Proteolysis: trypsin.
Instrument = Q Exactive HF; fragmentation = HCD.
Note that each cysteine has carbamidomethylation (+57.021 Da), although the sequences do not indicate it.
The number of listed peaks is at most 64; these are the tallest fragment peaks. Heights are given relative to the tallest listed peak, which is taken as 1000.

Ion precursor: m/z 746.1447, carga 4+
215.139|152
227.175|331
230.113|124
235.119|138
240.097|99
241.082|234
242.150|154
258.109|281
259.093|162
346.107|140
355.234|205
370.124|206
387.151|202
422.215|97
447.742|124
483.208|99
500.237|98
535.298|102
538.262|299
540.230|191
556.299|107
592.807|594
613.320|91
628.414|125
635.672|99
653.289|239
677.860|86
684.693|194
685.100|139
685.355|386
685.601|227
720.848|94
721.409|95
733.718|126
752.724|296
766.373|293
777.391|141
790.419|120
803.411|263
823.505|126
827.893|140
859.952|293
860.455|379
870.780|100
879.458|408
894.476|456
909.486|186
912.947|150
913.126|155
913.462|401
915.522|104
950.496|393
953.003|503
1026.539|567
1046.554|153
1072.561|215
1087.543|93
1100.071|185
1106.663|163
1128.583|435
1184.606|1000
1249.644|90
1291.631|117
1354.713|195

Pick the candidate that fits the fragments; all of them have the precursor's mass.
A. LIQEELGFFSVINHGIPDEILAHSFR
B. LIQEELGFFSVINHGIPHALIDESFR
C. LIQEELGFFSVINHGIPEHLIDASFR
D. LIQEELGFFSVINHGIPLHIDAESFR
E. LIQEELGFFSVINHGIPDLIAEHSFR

B. b and y ions matched to peaks: 21 for A, 26 for B, 21 for C, 22 for D and 21 for E.

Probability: 99%
Explained peaks:
538.262 → y4
653.289 → y5
766.373 → y6
879.458 → y7
950.496 → y8
1087.543 → y9
1184.606 → y10
592.807 → y10++
1354.713 → y12
677.860 → y12++
803.411 → y14++
859.952 → y15++
909.486 → y16++
953.003 → y17++
635.672 → y17+++
1026.539 → y18++
684.693 → y18+++
1100.071 → y19++
733.718 → y19+++
1128.583 → y20++
752.724 → y20+++
790.419 → y21+++
1249.644 → y22++
227.175 → b2
355.234 → b3
613.320 → b5
913.462 → b8-NH3
230.113 → int(QE-CO)
235.119 → int(PH)
240.097 → int(QE-H2O)
241.082 → int(EE-H2O)
242.150 → int(IQ)
258.109 → int(QE)
259.093 → int(EE)
387.151 → int(QEE)
422.215 → int(INHG)
500.237 → int(IQEE)
860.455 → y15++ 13C